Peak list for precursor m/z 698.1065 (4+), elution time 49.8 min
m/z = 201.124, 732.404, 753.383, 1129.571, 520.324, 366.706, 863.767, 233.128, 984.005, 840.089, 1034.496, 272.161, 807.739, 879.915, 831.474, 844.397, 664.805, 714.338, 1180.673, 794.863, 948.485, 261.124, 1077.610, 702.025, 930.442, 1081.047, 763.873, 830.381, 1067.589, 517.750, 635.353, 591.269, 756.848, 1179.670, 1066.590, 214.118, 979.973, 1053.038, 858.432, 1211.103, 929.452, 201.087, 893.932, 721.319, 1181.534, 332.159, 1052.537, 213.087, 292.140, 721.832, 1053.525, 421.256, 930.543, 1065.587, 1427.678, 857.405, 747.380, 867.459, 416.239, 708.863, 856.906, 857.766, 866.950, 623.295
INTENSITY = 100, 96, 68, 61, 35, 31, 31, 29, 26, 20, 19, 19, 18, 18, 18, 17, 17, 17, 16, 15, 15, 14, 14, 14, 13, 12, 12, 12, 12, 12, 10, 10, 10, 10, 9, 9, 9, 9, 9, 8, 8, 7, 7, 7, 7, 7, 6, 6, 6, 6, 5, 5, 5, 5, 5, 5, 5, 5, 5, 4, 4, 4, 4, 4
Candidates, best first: {"SLAPYPGHAYSRPEADFVVPDVFVR": "very strong"}
Mods: none
Calculated monoisotopic mass: 2788.3973 Da
Error: -0.1 ppm
Matched intensity: 73%
Backbone bonds with an ion: 17 of 24
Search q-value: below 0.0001
Source protein: RNA polymerase sigma-54 factor (rpoN, P28615)
Residues: 272-296
Protein's organism: Cupriavidus necator
Observed mass: 2788.397 Da
Residues whose order the peaks leave open: S1-L2, S11-E14, A15-D16, F23-R25
Annotation: {"201.09": "internal EA", "201.12": "b2", "213.09": "internal PD", "233.13": "internal PY-CO", "261.12": "internal PY", "272.16": "b3", "292.14": "internal PGH", "332.16": "internal APY", "366.71": "y6++", "416.24": "y7++", "421.26": "y3", "520.32": "y4", "623.30": "internal PYPGHA", "635.35": "y5", "702.03": "y18+++", "732.40": "y6", "753.38": "y20+++", "763.87": "b14++", "807.74": "y21+++", "831.47": "y7", "840.09": "y22+++", "856.91": "b16++", "857.41": "b16++ iso1", "863.77": "y23+++", "866.95": "y15++", "867.46": "y15++ iso1", "930.44": "b17++", "930.54": "y8", "948.49": "y16++", "979.97": "b18++", "984.01": "y17++", "1052.54": "y18++", "1053.04": "y18++ iso1", "1077.61": "y9", "1081.05": "y19++", "1129.57": "y20++", "1211.10": "y21++"}

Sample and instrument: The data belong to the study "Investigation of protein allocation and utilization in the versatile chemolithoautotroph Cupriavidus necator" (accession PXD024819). The origin of the sample is Cupriavidus necator H16. Sample conditions: strain: H16 (DSM 428); genome: GCA_000009285.2; material: whole cells; setting: chemostat steady state; medium: minimal medium, ammonium limitation (fructose carbon source); dilution rate: 0.25 per hour. The peptides result from digestion with trypsin. Mass spectrometer Q Exactive HF, fragmentation HCD.